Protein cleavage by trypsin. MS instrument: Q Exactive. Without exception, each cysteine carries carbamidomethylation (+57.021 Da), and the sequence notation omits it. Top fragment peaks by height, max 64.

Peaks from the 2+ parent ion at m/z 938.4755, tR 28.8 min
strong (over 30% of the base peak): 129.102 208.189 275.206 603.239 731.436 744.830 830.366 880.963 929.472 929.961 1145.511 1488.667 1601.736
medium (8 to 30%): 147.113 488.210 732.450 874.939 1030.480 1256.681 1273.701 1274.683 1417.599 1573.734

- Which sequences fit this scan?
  {"DRTDDQVTVDSANAIKK": "almost certain"}

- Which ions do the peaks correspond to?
  y1-H2O at 129.102, y1 at 147.113, y2 at 275.206, b4 at 488.210, b5 at 603.239, y7 at 731.436, b14 2+ at 744.830, b7 at 830.366, y16 2+ at 880.963, parent-H2O 2+ at 929.472, parent-NH3 2+ at 929.961, b9 at 1030.480, b10 at 1145.511, y12-NH3 at 1256.681, y12 at 1273.701, b13 at 1417.599, b14 at 1488.667, b15 at 1601.736